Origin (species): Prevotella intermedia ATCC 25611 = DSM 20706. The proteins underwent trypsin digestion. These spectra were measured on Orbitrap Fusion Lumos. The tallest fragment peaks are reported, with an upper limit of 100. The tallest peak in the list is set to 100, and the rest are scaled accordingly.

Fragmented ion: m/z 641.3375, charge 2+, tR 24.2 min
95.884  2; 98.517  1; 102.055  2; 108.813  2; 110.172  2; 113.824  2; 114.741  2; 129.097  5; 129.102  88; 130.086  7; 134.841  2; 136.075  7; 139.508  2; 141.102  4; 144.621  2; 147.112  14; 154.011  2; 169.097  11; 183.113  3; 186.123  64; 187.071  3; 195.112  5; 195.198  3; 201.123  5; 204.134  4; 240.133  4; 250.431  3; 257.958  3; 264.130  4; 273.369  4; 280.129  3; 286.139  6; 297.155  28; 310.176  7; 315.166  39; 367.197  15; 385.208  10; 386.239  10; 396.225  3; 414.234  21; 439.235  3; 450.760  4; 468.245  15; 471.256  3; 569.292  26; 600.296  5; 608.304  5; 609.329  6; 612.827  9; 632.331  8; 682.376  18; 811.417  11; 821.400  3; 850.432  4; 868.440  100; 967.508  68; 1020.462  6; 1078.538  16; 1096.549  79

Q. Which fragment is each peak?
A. 102.055 imm(E); 129.102 y1-H2O; 130.086 y1-NH3; 136.075 imm(Y); 147.112 y1; 169.097 b2-NH3; 186.123 b2; 187.071 internal GE; 286.139 internal EVG; 297.155 b3-H2O; 310.176 y2; 315.166 b3; 367.197 y3; 386.239 a4; 396.225 b4-H2O; 414.234 b4; 468.245 y4; 471.256 b5; 569.292 y5; 600.296 b6; 612.827 y11++; 632.331 prec-H2O++; 682.376 y6; 811.417 y7; 850.432 y8-H2O; 868.440 y8; 967.508 y9; 1078.538 y10-H2O; 1096.549 y10

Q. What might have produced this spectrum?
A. {"GKEVGEITTGYK": "99%"}

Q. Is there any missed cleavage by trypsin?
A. No cut occurred after K2, so the count is 1.

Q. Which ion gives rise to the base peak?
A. The ion y8 gives the peak at m/z 868.440; it corresponds to the last 8 residues (GEITTGYK), charge 1+.